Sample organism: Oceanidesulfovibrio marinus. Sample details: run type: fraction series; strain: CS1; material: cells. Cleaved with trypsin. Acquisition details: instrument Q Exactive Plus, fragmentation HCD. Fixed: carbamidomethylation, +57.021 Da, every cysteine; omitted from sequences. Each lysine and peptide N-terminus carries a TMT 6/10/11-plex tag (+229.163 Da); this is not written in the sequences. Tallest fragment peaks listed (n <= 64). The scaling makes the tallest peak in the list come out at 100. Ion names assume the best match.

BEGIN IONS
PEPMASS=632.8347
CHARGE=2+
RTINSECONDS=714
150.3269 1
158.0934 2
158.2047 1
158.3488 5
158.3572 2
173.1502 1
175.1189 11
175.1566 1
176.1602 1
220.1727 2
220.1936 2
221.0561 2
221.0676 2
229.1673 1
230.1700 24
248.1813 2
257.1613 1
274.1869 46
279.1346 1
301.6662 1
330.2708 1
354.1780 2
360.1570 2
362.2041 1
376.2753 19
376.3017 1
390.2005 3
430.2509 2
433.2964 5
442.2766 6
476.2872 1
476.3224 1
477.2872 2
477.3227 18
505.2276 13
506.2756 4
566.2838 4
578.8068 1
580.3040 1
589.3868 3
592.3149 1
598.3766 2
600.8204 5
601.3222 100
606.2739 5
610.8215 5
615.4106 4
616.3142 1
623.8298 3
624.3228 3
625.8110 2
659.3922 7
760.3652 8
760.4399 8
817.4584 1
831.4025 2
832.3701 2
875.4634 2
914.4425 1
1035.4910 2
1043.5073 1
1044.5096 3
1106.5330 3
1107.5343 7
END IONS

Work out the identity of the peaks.
376.2753: y1 | 433.2964: y2 | 659.3922: y4 | 760.4399: y5 | 875.4634: y6 | 390.2005: b1 | 505.2276: b2 | 606.2739: b3 | 832.3701: b5 | 362.2041: a1 | 623.8298: prec-H2O++ | 624.3228: prec-NH3++ | 230.1700: intact tag

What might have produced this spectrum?
CDTPEGK (confidence 99%)